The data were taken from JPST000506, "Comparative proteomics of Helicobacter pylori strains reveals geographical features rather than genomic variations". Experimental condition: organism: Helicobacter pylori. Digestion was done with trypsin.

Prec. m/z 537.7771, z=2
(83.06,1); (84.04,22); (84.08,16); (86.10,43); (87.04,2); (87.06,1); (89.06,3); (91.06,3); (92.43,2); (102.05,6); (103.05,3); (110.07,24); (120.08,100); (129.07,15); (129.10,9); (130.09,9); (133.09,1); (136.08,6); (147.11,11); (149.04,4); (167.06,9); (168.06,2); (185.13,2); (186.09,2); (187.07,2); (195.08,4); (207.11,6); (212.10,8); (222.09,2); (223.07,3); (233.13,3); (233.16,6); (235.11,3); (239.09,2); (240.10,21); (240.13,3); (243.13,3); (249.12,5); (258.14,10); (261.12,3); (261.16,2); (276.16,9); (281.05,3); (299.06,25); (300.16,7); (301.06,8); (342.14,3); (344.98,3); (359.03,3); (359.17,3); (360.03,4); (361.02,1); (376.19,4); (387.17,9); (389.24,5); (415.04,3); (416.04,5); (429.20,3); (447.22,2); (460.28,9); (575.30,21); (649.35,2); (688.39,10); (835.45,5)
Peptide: (-17.03)-QQFLDALEK
Confidence: 99%
Elemental formula: C49H75N11O16
Precursor mass error: +0.3 ppm
Bond coverage: 7 of 8
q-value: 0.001
Source protein: Signal recognition particle protein (ffh, P56005)
Position in protein: 65-73
Organism: Helicobacter pylori
Interpreted peaks: 84.04 (a1) | 84.08 (imm. K-NH3) | 86.10 (imm. L/I) | 102.05 (imm. E) | 120.08 (imm. F) | 129.10 (y1-H2O) | 130.09 (y1-NH3) | 147.11 (y1) | 185.13 (int(AL)) | 187.07 (int(DA)) | 212.10 (a2) | 222.09 (b2-H2O) | 233.16 (int(FL-CO)) | 240.10 (b2) | 243.13 (int(LE)) | 258.14 (y2-H2O) | 261.16 (int(FL)) | 276.16 (y2) | 300.16 (int(LDA)) | 359.17 (a3) | 376.19 (int(FLD)) | 387.17 (b3) | 389.24 (y3) | 429.20 (int(DALE)) | 447.22 (int(FLDA)) | 460.28 (y4) | 575.30 (y5) | 688.39 (y6) | 835.45 (y7)